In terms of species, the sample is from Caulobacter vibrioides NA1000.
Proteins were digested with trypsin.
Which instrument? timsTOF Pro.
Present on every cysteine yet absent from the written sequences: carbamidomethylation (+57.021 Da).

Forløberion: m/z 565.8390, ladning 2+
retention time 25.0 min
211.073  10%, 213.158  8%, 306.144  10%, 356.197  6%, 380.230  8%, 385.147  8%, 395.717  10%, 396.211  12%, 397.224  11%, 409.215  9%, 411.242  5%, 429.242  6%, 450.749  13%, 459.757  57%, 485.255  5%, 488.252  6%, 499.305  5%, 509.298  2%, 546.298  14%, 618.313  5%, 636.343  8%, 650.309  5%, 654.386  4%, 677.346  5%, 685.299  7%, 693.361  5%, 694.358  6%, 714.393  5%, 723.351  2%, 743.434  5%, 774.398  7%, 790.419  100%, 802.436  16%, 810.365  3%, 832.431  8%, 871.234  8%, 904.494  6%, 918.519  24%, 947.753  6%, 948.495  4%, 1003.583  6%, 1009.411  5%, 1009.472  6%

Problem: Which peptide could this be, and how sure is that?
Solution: IVKPGQVFSR - confident, 99%

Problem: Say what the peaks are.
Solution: 409.215 is y3, 636.343 is y5, 693.361 is y6, 790.419 is y7, 395.717 is y7^2, 918.519 is y8, 459.757 is y8^2, 509.298 is y9^2, 213.158 is b2, 450.749 is y8-18^2

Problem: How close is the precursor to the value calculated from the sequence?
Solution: The error is +2.4 ppm, given a calculated m/z of 565.8377.

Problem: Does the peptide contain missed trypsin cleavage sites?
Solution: No site was missed.

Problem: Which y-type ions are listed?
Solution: y3, y5, y6, y7, y8 and y9.

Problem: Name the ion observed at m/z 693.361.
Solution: The peak at m/z 693.361 is the ion y6, which here means the last 6 residues (GQVFSR), charge 1+.